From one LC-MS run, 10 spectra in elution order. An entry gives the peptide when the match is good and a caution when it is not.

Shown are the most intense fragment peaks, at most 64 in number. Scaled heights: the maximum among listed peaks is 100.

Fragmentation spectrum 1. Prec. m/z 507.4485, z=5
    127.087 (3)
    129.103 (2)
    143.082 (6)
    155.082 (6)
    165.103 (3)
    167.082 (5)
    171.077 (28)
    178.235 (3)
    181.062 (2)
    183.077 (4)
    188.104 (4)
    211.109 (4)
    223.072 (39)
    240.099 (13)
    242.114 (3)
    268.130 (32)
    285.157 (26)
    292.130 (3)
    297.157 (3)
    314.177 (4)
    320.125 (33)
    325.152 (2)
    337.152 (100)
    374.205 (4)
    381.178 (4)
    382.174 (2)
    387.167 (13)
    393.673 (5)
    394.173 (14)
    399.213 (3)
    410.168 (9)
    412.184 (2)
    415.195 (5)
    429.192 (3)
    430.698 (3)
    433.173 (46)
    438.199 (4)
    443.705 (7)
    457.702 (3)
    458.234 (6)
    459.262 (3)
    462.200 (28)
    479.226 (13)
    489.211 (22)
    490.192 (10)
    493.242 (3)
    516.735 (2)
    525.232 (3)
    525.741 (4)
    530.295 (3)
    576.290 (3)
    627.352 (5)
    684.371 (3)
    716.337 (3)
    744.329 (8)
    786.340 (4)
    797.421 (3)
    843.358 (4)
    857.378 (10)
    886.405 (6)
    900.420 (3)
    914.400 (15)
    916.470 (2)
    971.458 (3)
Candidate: GDRGETGAVGAP(+15.99)GAP(+15.99)GPP(+15.99)GSP(+15.99)GPAGPTGK (0.35)
Marked peaks: y5+ = 459.26 | y6+ = 530.30 | y7+ = 627.35 | y7++ = 314.18 | y8+ = 684.37 | y9+ = 797.42 | y9++ = 399.21 | y13++ = 576.29 | b7++ = 337.15 | b8+ = 744.33 | b10+ = 900.42 | b11+ = 971.46 | y1-H2O+ = 129.10 | a8+ = 716.34 | int. GAP(+15.99) = 242.11 | int. P(+15.99)GP = 268.13 | int. GAVG = 285.16 | int. GPP(+15.99)G = 325.15 | int. P(+15.99)GPP(+15.99) = 381.18 | int. P(+15.99)GAP(+15.99)G = 412.18 | int. P(+15.99)GPP(+15.99)G = 438.20 | int. P(+15.99)GPAGP = 493.24 | int. P(+15.99)GPP(+15.99)GS = 525.23

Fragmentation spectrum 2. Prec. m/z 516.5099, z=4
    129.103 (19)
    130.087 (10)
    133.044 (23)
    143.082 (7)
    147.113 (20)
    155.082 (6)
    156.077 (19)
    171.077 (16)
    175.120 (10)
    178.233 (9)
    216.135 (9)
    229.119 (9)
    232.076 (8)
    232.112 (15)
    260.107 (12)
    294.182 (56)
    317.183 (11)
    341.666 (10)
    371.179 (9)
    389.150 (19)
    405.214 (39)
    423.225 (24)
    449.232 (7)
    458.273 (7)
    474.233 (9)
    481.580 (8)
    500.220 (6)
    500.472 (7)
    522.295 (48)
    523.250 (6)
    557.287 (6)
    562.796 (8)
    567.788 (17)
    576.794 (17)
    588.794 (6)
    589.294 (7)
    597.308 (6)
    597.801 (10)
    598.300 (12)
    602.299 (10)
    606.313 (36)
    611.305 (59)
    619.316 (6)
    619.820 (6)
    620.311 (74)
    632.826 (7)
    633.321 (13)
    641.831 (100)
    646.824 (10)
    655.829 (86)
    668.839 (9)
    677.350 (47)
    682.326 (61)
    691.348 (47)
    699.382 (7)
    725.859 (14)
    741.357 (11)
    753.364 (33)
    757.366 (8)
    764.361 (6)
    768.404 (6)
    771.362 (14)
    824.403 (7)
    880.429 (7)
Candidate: (+57.02)-SVRDPERPGTSAAC(+57.02)VEFK (0.35)
Marked peaks: y1+ = 147.11 | y2+ = 294.18 | y3+ = 423.23 | y4+ = 522.30 | y5+ = 682.33 | y5++ = 341.67 | y6+ = 753.36 | y7+ = 824.40 | b6+ = 741.36 | b6++ = 371.18 | b7++ = 449.23 | b10++ = 576.79 | b11++ = 620.31 | b12++ = 655.83 | b13++ = 691.35 | b14++ = 771.36 | y1-H2O+ = 129.10 | y1-NH3+ = 130.09 | y3-H2O+ = 405.21 | b7-NH3+ = 880.43 | b10-H2O++ = 567.79 | b11-H2O++ = 611.31 | b12-H2O++ = 646.82 | a2+ = 216.14 | int. AA = 143.08 | int. PG = 155.08 | int. VE = 229.12 | int. AC(+57.02) = 232.08 | int. C(+57.02)V-CO = 232.11 | int. C(+57.02)V = 260.11 | int. C(+57.02)VE = 389.15 | C(cam) immonium = 133.04

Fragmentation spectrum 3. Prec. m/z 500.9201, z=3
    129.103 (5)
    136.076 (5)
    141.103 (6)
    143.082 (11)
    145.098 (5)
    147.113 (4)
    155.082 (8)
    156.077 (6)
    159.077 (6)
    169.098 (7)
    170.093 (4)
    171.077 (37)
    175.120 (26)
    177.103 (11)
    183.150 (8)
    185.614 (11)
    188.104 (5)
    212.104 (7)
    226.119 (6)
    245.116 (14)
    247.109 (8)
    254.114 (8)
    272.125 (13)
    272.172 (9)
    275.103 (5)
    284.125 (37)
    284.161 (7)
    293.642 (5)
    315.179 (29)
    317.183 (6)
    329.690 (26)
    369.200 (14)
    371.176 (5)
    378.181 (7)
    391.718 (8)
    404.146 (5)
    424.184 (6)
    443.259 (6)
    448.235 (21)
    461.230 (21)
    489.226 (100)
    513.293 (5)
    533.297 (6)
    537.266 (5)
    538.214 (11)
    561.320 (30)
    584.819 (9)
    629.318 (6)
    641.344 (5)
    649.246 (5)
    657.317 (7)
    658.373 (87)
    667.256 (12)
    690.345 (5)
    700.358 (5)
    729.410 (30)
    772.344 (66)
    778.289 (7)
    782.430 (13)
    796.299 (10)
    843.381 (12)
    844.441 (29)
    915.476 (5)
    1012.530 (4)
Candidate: no confident match

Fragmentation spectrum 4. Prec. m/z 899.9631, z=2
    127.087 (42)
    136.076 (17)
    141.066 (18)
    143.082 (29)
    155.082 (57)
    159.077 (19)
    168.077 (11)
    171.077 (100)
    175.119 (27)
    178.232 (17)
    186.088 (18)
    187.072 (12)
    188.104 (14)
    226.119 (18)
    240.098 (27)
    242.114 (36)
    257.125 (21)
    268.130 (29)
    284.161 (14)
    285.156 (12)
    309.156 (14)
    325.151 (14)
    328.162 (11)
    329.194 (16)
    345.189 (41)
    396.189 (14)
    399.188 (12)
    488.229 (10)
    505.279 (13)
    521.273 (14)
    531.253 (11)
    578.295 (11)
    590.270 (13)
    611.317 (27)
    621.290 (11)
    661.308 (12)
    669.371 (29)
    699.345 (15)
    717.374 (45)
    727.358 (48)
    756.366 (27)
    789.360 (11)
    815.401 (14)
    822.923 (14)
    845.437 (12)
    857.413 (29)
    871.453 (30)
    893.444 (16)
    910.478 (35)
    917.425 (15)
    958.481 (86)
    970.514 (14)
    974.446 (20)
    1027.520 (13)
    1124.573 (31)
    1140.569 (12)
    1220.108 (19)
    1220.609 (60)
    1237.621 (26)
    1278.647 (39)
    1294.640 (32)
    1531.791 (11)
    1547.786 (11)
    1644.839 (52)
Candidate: GPP(+15.99)GPVGPPGLTGPAGEP(+15.99)GR (0.75)
Marked peaks: y1+ = 175.12 | y3+ = 345.19 | y5+ = 531.25 | y7+ = 699.35 | y8+ = 756.37 | y9+ = 857.41 | y11+ = 1027.52 | y12+ = 1124.57 | y13++ = 611.32 | y14+ = 1278.65 | y17+ = 1531.79 | y18+ = 1644.84 | y18++ = 822.92 | y19++ = 871.45 | b2+ = 155.08 | b3+ = 268.13 | b4+ = 325.15 | b6+ = 521.27 | b7+ = 578.30 | y3-NH3+ = 328.16 | a2+ = 127.09 | int. GPA = 226.12 | int. GPPG = 309.16 | int. PVGPPG = 505.28

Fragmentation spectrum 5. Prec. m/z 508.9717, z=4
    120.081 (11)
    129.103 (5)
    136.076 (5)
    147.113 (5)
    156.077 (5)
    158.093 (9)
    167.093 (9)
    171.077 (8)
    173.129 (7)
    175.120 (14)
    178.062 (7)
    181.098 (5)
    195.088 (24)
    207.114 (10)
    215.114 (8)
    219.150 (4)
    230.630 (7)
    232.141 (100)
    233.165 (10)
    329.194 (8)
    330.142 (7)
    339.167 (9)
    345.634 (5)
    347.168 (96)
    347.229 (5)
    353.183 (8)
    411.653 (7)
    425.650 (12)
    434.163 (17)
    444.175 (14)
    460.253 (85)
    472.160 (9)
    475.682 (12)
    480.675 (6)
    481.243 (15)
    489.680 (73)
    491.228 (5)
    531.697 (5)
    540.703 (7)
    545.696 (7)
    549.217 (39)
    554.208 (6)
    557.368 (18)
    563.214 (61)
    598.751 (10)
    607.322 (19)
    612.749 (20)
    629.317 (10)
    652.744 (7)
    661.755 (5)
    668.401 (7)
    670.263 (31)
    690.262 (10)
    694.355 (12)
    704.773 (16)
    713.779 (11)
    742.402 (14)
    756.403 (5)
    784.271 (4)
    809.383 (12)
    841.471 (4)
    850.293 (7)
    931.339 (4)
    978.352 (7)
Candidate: GHGEDH(+57.02)C(+57.02)QFVDSFLDGR (0.50) / GHGE(+57.02)DHC(+57.02)QFVDSFLDGR (0.10) / GHGED(+57.02)HC(+57.02)QFVDSFLDGR (0.05)
The fragments leave the site open.
Marked peaks (best match): y1+ = 175.12 | y2+ = 232.14 | y3+ = 347.17 | y4+ = 460.25 | y4++ = 230.63 | y5+ = 607.32 | y6+ = 694.36 | y7+ = 809.38 | b2+ = 195.09 | b6+ = 690.26 | b6++ = 345.63 | b7+ = 850.29 | b7++ = 425.65 | b8+ = 978.35 | b8++ = 489.68 | b9++ = 563.21 | b10++ = 612.75 | b11++ = 670.26 | b12++ = 713.78 | y1-NH3+ = 158.09 | y2-NH3+ = 215.11 | y3-NH3+ = 330.14 | y6-NH3++ = 339.17 | b8-H2O++ = 480.68 | b9-H2O++ = 554.21 | b11-NH3++ = 661.76 | b12-H2O++ = 704.77 | a2+ = 167.09 | F immonium = 120.08

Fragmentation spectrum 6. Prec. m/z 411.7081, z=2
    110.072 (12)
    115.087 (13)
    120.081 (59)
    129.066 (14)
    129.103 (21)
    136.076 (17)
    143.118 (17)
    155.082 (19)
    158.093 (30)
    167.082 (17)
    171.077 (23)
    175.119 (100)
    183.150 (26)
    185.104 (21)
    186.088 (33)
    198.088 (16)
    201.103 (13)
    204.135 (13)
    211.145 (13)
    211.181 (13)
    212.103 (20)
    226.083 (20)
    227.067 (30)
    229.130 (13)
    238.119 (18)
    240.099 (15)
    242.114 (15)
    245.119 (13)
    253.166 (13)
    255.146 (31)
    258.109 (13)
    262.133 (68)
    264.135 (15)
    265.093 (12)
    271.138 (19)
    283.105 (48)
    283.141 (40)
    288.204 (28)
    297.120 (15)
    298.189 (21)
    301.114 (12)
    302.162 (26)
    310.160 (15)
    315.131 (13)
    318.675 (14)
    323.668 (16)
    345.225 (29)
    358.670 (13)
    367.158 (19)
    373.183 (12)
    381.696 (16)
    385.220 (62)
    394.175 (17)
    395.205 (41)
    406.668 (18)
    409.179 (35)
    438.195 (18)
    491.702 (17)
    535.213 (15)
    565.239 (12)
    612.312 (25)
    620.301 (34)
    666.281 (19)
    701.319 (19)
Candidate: YGEQGLR (0.45) / GQYEGLR (0.15)
Another sequence also explains some of the peaks.
Marked peaks (best match): y1+ = 175.12 | y2+ = 288.20 | y3+ = 345.23 | b5+ = 535.21 | y1-NH3+ = 158.09 | Y immonium = 136.08

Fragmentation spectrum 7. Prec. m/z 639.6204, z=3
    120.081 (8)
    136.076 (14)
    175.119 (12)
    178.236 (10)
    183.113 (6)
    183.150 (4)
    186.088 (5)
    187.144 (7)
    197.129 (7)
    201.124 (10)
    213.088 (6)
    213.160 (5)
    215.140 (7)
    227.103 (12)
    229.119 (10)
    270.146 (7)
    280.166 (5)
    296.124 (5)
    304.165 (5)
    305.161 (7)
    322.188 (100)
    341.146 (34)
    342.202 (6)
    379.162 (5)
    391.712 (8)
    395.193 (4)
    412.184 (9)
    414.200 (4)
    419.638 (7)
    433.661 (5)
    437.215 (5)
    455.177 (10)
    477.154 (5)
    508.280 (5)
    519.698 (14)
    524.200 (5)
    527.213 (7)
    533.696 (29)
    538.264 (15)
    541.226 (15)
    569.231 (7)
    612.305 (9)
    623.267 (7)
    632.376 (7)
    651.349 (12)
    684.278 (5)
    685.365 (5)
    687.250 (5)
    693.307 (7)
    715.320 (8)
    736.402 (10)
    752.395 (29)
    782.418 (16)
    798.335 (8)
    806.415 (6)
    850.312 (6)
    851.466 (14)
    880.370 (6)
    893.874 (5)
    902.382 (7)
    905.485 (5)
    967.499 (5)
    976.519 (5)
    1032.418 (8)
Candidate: IDVC(+57.02)PENAEVTLTDFR with a calcium ion in place of two protons (+37.947 Da) (unlocalised) (0.90)
Marked peaks: y1+ = 175.12 | y2+ = 322.19 | y3+ = 437.22 | y4+ = 538.26 | y5+ = 651.35 | y6+ = 752.40 | y7+ = 851.47 | y12++ = 715.32 | y15++ = 902.38 | b2+ = 229.12 | y2-NH3+ = 305.16 | y15-NH3++ = 893.87 | a2+ = 201.12 | int. NAEV = 414.20 | F immonium = 120.08

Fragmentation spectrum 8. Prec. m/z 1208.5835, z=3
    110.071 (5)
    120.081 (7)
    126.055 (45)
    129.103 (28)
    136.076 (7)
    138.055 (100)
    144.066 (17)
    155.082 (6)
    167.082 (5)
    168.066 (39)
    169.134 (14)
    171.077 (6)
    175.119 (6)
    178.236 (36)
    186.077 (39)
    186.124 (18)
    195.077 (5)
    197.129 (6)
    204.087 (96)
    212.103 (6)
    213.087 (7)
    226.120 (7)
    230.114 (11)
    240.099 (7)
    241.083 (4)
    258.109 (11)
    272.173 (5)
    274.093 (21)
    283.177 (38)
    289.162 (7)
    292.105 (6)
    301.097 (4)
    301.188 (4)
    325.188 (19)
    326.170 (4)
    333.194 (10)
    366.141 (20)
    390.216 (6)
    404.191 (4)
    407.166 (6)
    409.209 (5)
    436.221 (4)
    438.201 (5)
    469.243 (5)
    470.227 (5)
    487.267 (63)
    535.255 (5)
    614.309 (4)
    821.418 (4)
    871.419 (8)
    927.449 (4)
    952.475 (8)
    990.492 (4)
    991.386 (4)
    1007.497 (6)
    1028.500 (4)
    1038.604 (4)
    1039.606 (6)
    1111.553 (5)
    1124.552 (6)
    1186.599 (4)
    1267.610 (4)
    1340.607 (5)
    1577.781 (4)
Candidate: GEP(+15.99)GLPGHPGK(+4.03)NGPMGPPGMPGVPGPMGIPGEPGEEGR(+6.02) (0.35)
Marked peaks: y17++ = 821.42 | y33++ = 1577.78 | b5+ = 470.23 | y5-H2O+ = 535.26 | y10-H2O+ = 1028.50 | b26-H2O++ = 1186.60 | H immonium = 110.07

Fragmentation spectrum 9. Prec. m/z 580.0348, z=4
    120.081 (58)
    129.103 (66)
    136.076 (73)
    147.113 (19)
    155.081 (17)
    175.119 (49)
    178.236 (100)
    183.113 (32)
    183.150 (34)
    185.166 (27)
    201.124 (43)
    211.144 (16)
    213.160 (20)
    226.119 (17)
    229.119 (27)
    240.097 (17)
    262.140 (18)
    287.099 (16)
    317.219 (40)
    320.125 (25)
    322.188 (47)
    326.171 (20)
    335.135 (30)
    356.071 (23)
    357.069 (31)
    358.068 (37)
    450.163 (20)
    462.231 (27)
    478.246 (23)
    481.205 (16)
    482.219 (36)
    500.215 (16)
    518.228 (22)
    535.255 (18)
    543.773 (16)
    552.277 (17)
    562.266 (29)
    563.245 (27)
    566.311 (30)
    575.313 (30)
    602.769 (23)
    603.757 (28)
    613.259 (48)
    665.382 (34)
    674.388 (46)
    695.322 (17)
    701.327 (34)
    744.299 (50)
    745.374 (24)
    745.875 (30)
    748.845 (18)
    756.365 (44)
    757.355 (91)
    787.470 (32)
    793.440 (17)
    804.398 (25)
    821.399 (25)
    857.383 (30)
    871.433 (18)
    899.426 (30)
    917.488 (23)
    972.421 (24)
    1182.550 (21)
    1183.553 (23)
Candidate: LDGNYLKPPIPLDLMMC(+57.02)FR and an aluminium ion in place of three protons (+23.958 Da), position not fixed by the fragments (0.90)
Marked peaks: y1+ = 175.12 | y2+ = 322.19 | y3+ = 482.22 | y4+ = 613.26 | y5+ = 744.30 | y6+ = 857.38 | y9++ = 603.76 | y12++ = 757.36 | y13++ = 821.40 | b2+ = 229.12 | b5+ = 563.25 | y12-NH3++ = 748.85 | a2+ = 201.12 | a5+ = 535.26 | int. DGN = 287.10 | int. GNY = 335.14 | int. DGNY = 450.16 | F immonium = 120.08 | Y immonium = 136.08

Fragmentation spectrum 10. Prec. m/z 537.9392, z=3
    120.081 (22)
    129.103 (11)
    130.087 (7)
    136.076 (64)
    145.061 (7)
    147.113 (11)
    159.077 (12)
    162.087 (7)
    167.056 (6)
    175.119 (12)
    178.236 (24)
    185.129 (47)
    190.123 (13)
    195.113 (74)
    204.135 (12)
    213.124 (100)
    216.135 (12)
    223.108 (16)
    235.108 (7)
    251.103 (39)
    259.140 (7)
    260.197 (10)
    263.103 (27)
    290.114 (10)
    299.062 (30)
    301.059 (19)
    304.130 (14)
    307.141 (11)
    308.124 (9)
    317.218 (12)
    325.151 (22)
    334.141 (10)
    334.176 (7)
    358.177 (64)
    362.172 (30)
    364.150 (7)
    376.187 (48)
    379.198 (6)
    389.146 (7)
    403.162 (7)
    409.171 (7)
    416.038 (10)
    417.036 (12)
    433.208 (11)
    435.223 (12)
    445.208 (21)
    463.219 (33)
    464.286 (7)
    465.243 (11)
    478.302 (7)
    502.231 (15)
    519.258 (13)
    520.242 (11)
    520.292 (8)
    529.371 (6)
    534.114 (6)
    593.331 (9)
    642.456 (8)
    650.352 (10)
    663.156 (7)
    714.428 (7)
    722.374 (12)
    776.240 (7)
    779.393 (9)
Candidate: (+57.02)-ENYAELLEDAFLK (0.25) / ENYAE(+57.02)LLEDAFLK (0.10)
The fragments leave the site open.
Marked peaks (best match): y1+ = 147.11 | y2+ = 260.20 | y3++ = 204.14 | y4+ = 478.30 | y5+ = 593.33 | y6+ = 722.37 | y1-H2O+ = 129.10 | y1-NH3+ = 130.09 | a1+ = 159.08 | F immonium = 120.08 | Y immonium = 136.08

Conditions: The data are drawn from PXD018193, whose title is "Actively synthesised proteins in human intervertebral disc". Biological source: Homo sapiens. Sample conditions: material: annulus fibrosus; clinical group: adolescent idiopathic scoliosis (young, non-degenerated); treatment: ex vivo explant culture with heavy arginine and lysine in hypoxia (1% oxygen); time: 7 days; medium: arginine- and lysine-free alpha-MEM with 10% dialysed FBS, Arg6 and Lys4. Protease for the digest: trypsin. Acquisition: HCD on Orbitrap Fusion Lumos.